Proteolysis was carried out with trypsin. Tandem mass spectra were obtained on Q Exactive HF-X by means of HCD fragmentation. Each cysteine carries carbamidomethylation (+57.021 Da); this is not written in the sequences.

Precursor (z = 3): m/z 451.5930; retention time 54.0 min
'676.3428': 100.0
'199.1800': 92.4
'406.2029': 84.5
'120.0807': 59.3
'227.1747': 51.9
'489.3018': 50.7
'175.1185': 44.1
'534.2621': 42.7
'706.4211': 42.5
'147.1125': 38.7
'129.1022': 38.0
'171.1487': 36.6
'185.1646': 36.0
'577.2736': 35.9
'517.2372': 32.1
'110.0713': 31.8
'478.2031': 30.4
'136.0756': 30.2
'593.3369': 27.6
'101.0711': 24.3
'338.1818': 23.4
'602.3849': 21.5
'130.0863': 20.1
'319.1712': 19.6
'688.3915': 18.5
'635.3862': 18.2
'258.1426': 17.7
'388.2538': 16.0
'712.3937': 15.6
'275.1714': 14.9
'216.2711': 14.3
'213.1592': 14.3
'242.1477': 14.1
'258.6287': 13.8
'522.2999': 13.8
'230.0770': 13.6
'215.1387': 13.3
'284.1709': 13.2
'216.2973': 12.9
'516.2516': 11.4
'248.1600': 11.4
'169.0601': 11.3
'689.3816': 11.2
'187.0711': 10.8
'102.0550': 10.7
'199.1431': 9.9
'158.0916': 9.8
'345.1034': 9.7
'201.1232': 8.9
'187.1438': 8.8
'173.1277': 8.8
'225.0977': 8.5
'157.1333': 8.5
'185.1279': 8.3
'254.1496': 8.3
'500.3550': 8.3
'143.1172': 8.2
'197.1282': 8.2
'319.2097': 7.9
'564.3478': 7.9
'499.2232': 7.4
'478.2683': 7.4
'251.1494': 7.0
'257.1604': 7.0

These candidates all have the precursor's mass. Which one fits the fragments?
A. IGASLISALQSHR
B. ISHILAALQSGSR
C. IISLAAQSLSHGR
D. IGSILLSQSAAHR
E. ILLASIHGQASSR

Candidate B. The matched b and y ions number 2 for A, 9 for B, 2 for C, 2 for D and 2 for E.

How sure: 0.99
Labelled peaks:
* 175.1185 = y1+
* 319.1712 = y3+
* 406.2029 = y4+
* 534.2621 = y5+
* 201.1232 = b2+
* 338.1818 = b3+
* 564.3478 = b5+
* 635.3862 = b6+
* 706.4211 = b7+
* 158.0916 = y1-NH3+
* 516.2516 = y5-H2O+
* 517.2372 = y5-NH3+
* 258.6287 = y5-H2O++
* 173.1277 = a2+
* 101.0711 = Imm-Q
* 110.0713 = Imm-H